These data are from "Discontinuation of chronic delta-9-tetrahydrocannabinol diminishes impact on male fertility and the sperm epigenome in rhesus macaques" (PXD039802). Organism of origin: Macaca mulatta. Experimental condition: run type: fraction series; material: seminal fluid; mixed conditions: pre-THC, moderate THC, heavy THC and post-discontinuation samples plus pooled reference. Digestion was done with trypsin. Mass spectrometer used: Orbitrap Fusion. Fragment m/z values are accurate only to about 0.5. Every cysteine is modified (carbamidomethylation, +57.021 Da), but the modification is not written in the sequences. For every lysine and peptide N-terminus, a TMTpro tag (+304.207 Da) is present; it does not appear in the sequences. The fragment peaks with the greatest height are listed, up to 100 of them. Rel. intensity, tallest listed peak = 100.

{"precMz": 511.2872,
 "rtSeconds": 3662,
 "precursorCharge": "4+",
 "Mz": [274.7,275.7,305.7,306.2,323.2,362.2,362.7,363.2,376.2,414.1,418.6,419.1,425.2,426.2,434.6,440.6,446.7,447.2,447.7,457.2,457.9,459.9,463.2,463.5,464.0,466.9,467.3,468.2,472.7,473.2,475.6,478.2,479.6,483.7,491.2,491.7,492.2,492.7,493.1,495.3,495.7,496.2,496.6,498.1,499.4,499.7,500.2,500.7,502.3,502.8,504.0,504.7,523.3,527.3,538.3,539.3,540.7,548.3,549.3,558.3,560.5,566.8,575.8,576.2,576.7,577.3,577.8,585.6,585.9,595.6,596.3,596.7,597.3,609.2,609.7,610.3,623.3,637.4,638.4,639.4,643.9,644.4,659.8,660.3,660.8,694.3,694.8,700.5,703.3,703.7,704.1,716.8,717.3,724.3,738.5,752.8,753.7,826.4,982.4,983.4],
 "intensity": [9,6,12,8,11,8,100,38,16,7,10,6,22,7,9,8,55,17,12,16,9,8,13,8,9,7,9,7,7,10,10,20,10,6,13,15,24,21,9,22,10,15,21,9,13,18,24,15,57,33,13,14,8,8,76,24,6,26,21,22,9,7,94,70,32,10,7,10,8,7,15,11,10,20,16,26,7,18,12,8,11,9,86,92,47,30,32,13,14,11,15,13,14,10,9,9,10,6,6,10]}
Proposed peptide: unassigned